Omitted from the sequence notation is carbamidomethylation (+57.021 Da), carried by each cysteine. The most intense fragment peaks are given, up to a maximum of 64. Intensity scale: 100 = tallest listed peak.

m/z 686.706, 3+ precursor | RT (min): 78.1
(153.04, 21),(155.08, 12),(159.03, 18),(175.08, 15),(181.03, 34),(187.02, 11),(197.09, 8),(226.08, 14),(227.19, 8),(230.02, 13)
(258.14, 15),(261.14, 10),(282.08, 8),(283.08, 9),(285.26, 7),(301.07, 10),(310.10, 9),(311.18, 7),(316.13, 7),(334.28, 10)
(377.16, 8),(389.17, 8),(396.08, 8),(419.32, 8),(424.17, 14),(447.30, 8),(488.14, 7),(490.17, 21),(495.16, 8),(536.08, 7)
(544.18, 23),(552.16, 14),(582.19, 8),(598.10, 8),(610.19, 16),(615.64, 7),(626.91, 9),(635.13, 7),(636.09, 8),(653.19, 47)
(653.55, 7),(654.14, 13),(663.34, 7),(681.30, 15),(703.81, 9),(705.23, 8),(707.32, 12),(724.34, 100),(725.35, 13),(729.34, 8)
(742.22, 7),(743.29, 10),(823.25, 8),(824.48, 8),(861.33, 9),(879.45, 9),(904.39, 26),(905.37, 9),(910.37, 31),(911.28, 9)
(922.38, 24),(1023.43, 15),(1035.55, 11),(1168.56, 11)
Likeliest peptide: unknown
Neutral mass: 2057.096 Da

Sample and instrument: The proteins had been digested by trypsin. Fragment ions were generated by HCD. Fragment tolerance: 0.5 m/z.